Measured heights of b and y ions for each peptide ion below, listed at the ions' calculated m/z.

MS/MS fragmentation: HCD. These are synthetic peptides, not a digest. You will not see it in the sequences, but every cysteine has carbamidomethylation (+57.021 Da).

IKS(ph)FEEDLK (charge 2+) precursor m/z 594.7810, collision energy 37
147.113 61 y1
242.186 43 b2
260.197 100 y2
375.224 21 y3
504.266 19 y4
538.239 7 y8^2
633.309 12 y5
685.296 2 b5
780.377 23 y6
929.365 5 b7
947.376 7 y7

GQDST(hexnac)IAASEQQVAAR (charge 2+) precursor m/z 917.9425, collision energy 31
175.119 7 y1
246.156 3 y2
301.114 10 b3
317.193 15 y3
388.146 6 b4
416.262 8 y4
544.320 2 y5
672.379 11 y6
801.421 17 y7
888.453 51 y8
889.432 11 y15^2
959.490 63 y9
1030.528 100 y10
1143.612 34 y11
1447.739 2 y12

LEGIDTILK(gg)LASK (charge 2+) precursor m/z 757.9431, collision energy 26
147.113 8 y1
234.145 30 y2
243.134 46 b2
300.155 41 b3
305.182 27 y3
413.239 23 b4
418.266 30 y4
494.313 1 y8^2
528.266 22 b5
551.827 3 y9^2
608.369 9 y10^2
629.314 15 b6
636.880 70 y11^2
641.374 2 b11^2
660.404 38 y5
701.401 36 y12^2
742.398 23 b7
773.488 73 y6
855.482 11 b8
886.572 28 y7
987.620 39 y8
1097.620 15 b9
1102.647 100 y9
1210.704 13 b10
1215.731 9 y10
1272.752 50 y11
1281.741 17 b11
1368.773 5 b12
1401.795 3 y12

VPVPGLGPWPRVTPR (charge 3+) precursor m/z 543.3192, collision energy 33
175.119 1 y1
197.128 19 b2
296.197 3 b3
504.791 1 y8^2
533.301 4 y9^2
589.843 2 y10^2
618.354 8 y11^2
666.880 100 y12^2
716.415 12 y13^2
717.429 2 b8
764.941 7 y14^2

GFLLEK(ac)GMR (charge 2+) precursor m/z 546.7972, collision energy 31
175.119 18 y1
205.097 41 b2
267.147 1 y4^2
306.159 3 y2
318.181 34 b3
331.668 1 y5^2
363.181 22 y3
388.210 9 y6^2
431.265 1 b4
444.752 6 y7^2
533.286 33 y4
662.329 87 y5
775.413 100 y6
888.497 41 y7

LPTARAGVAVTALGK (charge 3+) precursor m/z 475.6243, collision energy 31
147.113 12 y1
204.134 27 y2
211.144 7 b2
245.155 2 y5^2
294.689 1 y6^2
317.218 12 y3
388.255 7 y4
419.251 2 b9^2
489.303 24 y5
554.827 2 b12^2
557.341 19 y12^2
588.372 8 y6
607.864 91 y13^2
656.391 100 y14^2
659.409 9 y7
766.457 2 b8
837.494 3 b9
886.536 1 y10
1108.647 6 b12

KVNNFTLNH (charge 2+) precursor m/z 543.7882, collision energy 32
156.077 100 y1
228.171 9 b2
270.120 41 y2
342.214 6 b3
383.204 14 y3
430.206 1 y7^2
456.257 3 b4
484.251 21 y4
603.325 5 b5
631.320 13 y5
704.373 8 b6
745.363 10 y6
817.457 13 b7
859.406 49 y7
931.500 22 b8
958.474 22 y8

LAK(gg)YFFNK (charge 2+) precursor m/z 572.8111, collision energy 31
147.113 36 y1
185.128 26 b2
261.156 58 y2
408.224 38 y3
427.266 58 b3
480.751 31 y6^2
516.269 42 y7^2
555.293 50 y4
590.330 10 b4
718.356 100 y5
737.398 11 b5
960.494 64 y6
1031.531 52 y7

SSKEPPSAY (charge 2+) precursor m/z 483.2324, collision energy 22
175.071 10 b2
182.081 85 y1
253.118 26 y2
303.166 5 b3
313.661 2 b6^2
340.150 3 y3
357.177 4 b7^2
392.695 24 b8^2
432.209 20 b4
437.203 6 y4
439.716 3 y8^2
529.262 9 b5
534.256 25 y5
626.314 4 b6
663.298 5 y6
713.346 31 b7
784.384 100 b8
791.393 21 y7
878.425 5 y8

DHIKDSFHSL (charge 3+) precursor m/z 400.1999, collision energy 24
110.071 15 imm H
132.102 54 y1
219.134 49 y2
247.640 12 b4^2
253.093 100 b2
295.650 7 y5^2
305.153 34 b5^2
356.193 13 y3
366.177 36 b3
417.211 13 y7^2
473.753 48 y8^2
490.733 73 b8^2
503.261 12 y4
534.249 50 b9^2
542.283 8 y9^2
590.293 20 y5
705.320 31 y6

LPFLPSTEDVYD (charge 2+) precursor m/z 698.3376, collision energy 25
134.045 9 y1
297.108 76 y2
358.213 5 b3
471.297 14 b4
885.472 4 b8
925.379 6 y8
1000.499 53 b9
1099.567 100 b10
1262.630 3 b11

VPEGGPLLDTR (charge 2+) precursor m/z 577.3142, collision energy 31
175.119 2 y1
197.128 8 b2
276.167 44 y2
326.171 3 b3
357.711 1 y6^2
383.193 1 b4
391.194 4 y3
440.214 2 b5
504.278 5 y4
527.780 100 y10^2
714.414 10 y6
771.436 7 y7
828.457 36 y8
878.462 8 b9
957.500 28 y9
1054.553 7 y10

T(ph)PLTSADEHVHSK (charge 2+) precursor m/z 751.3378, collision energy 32
147.113 3 y1
234.145 12 y2
279.074 3 b2
371.204 33 y3
392.158 4 b3
470.272 10 y4
555.762 16 y10^2
607.331 11 y5
612.304 12 y11^2
660.831 41 y12^2
736.374 15 y6
851.401 14 y7
922.438 13 y8
1009.470 31 y9
1110.517 100 y10
1131.472 2 b10
1223.601 11 y11
1320.654 8 y12